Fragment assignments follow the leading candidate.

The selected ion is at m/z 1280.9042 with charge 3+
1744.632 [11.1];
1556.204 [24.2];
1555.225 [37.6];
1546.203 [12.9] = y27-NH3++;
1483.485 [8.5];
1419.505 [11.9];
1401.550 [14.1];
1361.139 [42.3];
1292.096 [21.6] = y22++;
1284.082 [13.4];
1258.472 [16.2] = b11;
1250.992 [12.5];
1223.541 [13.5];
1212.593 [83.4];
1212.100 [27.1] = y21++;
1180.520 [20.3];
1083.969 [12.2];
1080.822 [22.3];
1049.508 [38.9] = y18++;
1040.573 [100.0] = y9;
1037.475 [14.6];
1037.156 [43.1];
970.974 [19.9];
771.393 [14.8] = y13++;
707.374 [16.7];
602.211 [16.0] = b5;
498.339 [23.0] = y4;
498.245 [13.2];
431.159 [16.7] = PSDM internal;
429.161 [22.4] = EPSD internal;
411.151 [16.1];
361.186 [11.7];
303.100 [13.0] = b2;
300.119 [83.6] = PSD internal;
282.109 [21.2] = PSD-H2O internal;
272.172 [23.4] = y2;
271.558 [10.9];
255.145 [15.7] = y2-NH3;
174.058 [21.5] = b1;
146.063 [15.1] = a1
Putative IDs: {"[Acetyl]-MEPSDMPAGYHC[Carbamidomethyl]PLDSAPWDETRDPQSTELIPR": "90%"}
Elemental formula: C164H246N44O57S3 | Precursor error: +1.1 ppm | Matched intensity: 52% | Backbone bonds with an ion: 10 of 32 | Protein match: Doublesex- and mab-3-related transcription factor C2 (DMRTC2, Q8IXT2) | Organism: Homo sapiens

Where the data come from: The sample analysed here came from Homo sapiens. The sample: clinical group: histologically normal; time: adult; material: testis; extract: basic reversed-phase peptide fractionation; method: basic reversed-phase fractionation, LTQ Orbitrap Elite; fraction: 08. Proteolysis was carried out with trypsin. Dissociation method: HCD.